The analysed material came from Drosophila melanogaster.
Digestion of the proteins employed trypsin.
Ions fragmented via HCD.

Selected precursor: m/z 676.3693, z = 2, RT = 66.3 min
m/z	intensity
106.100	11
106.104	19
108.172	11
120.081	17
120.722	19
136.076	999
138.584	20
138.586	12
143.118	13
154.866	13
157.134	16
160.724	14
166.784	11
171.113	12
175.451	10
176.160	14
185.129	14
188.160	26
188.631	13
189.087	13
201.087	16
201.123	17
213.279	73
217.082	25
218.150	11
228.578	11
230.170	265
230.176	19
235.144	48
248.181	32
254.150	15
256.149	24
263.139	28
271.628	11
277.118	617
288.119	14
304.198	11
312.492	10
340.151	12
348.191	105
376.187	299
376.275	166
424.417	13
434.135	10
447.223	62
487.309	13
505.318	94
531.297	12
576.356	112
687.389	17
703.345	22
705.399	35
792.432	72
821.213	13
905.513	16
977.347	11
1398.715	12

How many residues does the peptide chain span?
It has 10 residues.

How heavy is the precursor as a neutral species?
Neutral mass: 1350.724 Da; formula: (m/z − 1.00728) × 2.

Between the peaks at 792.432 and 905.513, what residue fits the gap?
The step is 113.081; leucine or isoleucine (L/I) has residue mass 113.084 and matches it.

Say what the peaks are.
136.076 (imm Y) | 143.118 (int. VA-CO) | 157.134 (int. AL-CO) | 171.113 (int. VA) | 185.129 (int. AL) | 189.087 (int. SE-CO) | 201.087 (int. EA) | 201.123 (int. LS) | 217.082 (int. SE) | 230.170 (tag ion) | 235.144 (int. YV-CO) | 263.139 (int. YV) | 277.118 (b2+) | 288.119 (int. SEA) | 348.191 (a3+) | 376.187 (b3+) | 376.275 (y1+) | 447.223 (b4+) | 487.309 (y2-H2O+) | 505.318 (y2+) | 576.356 (y3+) | 687.389 (y4-H2O+) | 705.399 (y4+) | 792.432 (y5+) | 905.513 (y6+)

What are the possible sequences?
[+42.0106]-AYVALSEAEK[+229.1629] (99%)

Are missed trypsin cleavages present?
None.

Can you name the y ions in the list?
y1, y2, y3, y4, y5 and y6.

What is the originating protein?
Ribosomal RNA-processing protein 42 (Rrp42, Q29QQ9), residues 2 to 11.

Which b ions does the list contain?
b2, b3 and b4.